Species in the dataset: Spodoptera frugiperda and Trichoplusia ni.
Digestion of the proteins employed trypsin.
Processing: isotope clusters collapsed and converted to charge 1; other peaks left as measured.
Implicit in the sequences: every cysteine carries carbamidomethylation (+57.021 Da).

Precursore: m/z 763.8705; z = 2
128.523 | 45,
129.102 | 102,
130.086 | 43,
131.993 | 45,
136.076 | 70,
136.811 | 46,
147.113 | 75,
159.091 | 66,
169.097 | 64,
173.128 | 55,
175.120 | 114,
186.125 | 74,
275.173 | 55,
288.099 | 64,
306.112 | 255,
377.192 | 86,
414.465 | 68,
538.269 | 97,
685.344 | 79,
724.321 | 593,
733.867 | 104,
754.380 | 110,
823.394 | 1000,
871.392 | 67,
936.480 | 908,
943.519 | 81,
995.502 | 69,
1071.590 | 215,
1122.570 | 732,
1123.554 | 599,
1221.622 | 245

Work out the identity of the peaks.
175.120 y1 | 538.269 y4 | 724.321 y6 | 823.394 y7 | 936.480 y8 | 1122.570 y9 | 1221.622 y10 | 306.112 b3 | 288.099 b3-H2O | 136.076 imm Y | 159.091 imm W

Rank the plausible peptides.
ASM(+15.99)VWIVGEYAER, probability 99%

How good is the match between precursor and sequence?
The m/z calculates to 763.8690, so the error is +1.9 ppm.

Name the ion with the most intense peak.
The ion y7 accounts for m/z 823.394: the last 7 residues (VGEYAER), charge 1+.

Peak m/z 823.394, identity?
Ion: y7. m/z: 823.394. Corresponds to the last 7 residues (VGEYAER), charge 1+.